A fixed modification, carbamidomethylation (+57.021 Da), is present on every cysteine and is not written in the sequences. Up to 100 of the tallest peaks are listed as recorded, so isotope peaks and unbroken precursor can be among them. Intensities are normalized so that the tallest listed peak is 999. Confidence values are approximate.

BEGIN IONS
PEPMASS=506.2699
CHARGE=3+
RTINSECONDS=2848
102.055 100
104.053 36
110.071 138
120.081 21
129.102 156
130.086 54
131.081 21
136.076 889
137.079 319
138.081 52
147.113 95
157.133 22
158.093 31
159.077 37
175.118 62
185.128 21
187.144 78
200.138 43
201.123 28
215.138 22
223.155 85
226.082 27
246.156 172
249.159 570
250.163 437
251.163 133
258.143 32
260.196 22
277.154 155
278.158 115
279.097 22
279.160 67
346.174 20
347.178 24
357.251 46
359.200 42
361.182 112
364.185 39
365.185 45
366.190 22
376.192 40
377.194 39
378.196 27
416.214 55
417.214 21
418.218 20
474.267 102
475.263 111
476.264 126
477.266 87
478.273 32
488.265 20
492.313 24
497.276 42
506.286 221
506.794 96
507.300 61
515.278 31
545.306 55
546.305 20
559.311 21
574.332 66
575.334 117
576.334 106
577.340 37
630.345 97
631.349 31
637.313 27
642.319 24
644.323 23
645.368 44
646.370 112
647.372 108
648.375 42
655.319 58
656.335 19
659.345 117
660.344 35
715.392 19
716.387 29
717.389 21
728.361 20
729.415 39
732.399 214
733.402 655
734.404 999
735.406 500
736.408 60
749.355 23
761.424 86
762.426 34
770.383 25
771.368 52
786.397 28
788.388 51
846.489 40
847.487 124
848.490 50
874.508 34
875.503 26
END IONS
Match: TIKSEAVENAIDAR - 90%
Modified residues: none
Formula: C63H109N19O24
Calculated monoisotopic mass: 1515.7893 Da
Explained intensity: 13%
Backbone bonds with an ion: 10 of 13
Measured neutral mass: 1515.788 Da
Residues whose order the peaks leave open: T1-I2, K3-E5
Peak identities:
102.055	imm E
158.093	y1-17
175.118	y1
187.144	a2
215.138	b2
246.156	y2
361.182	y3
474.267	y4
545.306	y5
546.305	y5 13C
559.311	b5
630.345	b6
631.349	b6 13C
642.319	y6-17
659.345	y6
660.344	y6 13C
729.415	b7
770.383	y7-18
771.368	y7-17
788.388	y7
Likely interfering peptide: YLSAVVNSR, charge 2, m/z 504.78; its peaks: b2 277.154, b3 364.185, y3 376.192, y4 475.263, y5 574.332, y6 645.368, y7 732.399

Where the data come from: Digest: trypsin. Instrument: Orbitrap Exploris 480, HCD.